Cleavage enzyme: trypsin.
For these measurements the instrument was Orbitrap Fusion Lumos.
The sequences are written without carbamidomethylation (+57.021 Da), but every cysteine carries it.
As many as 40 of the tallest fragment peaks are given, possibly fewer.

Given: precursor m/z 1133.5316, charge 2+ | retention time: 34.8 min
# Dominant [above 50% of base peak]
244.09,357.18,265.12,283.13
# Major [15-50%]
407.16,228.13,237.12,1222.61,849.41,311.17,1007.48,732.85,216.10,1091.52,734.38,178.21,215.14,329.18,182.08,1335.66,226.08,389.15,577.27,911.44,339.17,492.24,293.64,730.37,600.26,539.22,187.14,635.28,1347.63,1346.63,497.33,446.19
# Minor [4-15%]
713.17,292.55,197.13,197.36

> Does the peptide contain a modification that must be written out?
No modifications to list.

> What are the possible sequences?
ITNYKNDGTTINEINEYTY, 99%

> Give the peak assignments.
* 182.08 = y(1)+
* 187.14 = a(2)+
* 197.13 = b(2)-H2O+
* 215.14 = b(2)+
* 216.10 = internal TN
* 226.08 = internal NE-H2O
* 228.13 = internal IN
* 244.09 = internal NE
* 265.12 = y(2)-H2O+
* 283.13 = y(2)+
* 311.17 = b(3)-H2O+
* 329.18 = b(3)+
* 339.17 = internal INE-H2O
* 357.18 = internal INE
* 389.15 = internal NEY-H2O
* 407.16 = internal NEY
* 446.19 = y(3)+
* 492.24 = b(4)+
* 732.85 = b(13)++
* 734.38 = b(6)+
* 849.41 = b(7)+
* 1007.48 = b(9)+
* 1335.66 = b(12)+